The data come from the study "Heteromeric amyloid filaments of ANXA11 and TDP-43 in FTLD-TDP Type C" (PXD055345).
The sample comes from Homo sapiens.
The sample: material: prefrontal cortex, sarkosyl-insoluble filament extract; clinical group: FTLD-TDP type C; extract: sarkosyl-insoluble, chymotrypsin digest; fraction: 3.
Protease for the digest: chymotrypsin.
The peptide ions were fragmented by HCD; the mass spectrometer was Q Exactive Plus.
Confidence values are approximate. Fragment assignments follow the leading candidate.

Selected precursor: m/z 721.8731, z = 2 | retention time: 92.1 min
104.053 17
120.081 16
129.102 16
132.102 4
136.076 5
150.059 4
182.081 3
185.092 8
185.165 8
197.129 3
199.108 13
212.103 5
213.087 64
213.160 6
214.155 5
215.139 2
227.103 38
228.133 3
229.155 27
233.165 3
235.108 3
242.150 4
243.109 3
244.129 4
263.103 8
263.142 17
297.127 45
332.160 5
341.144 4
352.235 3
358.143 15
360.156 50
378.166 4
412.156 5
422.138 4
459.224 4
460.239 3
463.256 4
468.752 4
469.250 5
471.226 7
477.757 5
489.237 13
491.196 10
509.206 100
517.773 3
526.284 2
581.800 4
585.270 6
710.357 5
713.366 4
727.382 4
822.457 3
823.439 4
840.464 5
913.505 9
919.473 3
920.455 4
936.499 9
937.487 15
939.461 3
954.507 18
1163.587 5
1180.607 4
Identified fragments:
immonium M 104.053
y1+ 132.102
a2+ 214.155
b2+ 242.150
y2+ 263.142
internal NPE 341.144
b3-H2O+ 352.235
internal PME 358.143
b8-H2O++ 468.752
b8-H2O++ M+1 469.250
y4-H2O+ 471.226
b8++ 477.757
y4+ 489.237
b9-NH3++ 517.773
b9++ 526.284
b10-H2O++ 581.800
y5-H2O+ 585.270
b6-NH3+ 710.357
parent-NH3++ 713.366
b6+ 727.382
b7-H2O+ 822.457
b7-NH3+ 823.439
b7+ 840.464
b8-H2O+ 936.499
b8-NH3+ 937.487
b8+ 954.507
b10-NH3+ 1163.587
b10+ 1180.607
Best candidate: QLKPMEINPEML
Probability: 99%
Mods: none
Formula: C63H107N15O19S2
Precursor error: +0.5 ppm
Matched intensity: 28%
Backbone bonds with an ion: 7 of 11
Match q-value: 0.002
Source protein: Ubiquitin carboxyl-terminal hydrolase isozyme L1 (UCHL1, P09936)
Species: Homo sapiens